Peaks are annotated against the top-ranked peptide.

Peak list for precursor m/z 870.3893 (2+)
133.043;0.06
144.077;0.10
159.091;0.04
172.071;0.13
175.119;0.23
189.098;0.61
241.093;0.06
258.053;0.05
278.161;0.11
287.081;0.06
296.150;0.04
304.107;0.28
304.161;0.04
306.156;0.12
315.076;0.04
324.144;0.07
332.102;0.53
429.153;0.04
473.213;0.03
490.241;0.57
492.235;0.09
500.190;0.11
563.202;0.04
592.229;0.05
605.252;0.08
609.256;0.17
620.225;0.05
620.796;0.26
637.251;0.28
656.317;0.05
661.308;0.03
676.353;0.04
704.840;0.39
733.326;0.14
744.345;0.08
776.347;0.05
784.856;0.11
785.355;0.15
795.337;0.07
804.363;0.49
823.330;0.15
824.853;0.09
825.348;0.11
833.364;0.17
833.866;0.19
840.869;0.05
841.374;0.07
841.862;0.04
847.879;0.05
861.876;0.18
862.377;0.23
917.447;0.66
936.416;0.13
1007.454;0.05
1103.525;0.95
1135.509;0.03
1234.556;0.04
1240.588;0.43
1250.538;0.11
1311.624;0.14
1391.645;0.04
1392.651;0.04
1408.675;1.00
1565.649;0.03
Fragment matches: [(175.119, "y1 +R"), (304.161, "y2 +E"), (490.241, "y3 +W"), (733.326, "y5 +QD"), (804.363, "y6 +A"), (917.447, "y7 +L"), (1103.525, "y8 +W"), (1240.588, "y9 +H"), (620.796, "y9 2+"), (1311.624, "y10 +A"), (656.317, "y10 2+"), (1408.675, "y11 +P"), (704.840, "y11 2+"), (784.856, "y12 2+ +C(+57.02)"), (172.071, "b1 +(+57.02)-N"), (332.102, "b2 +C(+57.02)"), (429.153, "b3 +P"), (500.190, "b4 +A"), (637.251, "b5 +H"), (823.330, "b6 +W"), (936.416, "b7 +L"), (1007.454, "b8 +A"), (1135.509, "b9 +Q"), (1250.538, "b10 +D"), (1565.649, "b12 +WE"), (473.213, "y3-NH3"), (1391.645, "y11-NH3"), (776.347, "y12-NH3 2+"), (315.076, "b2-NH3"), (620.225, "b5-NH3"), (144.077, "a1"), (304.107, "a2"), (609.256, "a5"), (795.337, "a6"), (861.876, "precursor-NH3 2+"), (296.150, "int. HW-CO"), (306.156, "int. PAH"), (324.144, "int. HW"), (492.235, "int. PAHW"), (676.353, "int. PAHWLA"), (133.043, "imm C(cam)"), (159.091, "imm W"), (785.355, "y12 2+ 13C"), (862.377, "precursor-NH3 2+ 13C"), (1392.651, "y11-NH3 13C")]
Best match: (+57.02)-NC(+57.02)PAHWLAQDWER
Confidence: more likely than not
Also possible: none
Neutral mass: 1738.764 Da

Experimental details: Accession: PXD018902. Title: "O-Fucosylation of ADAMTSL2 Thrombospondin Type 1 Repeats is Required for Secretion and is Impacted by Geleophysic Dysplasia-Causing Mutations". Organism of origin: Mus musculus. The sample: strain: HEK293T (expression host); material: purified recombinant ADAMTSL2-Myc-6xHis protein. Digested with trypsin. Spectra from Q Exactive, fragmentation method HCD.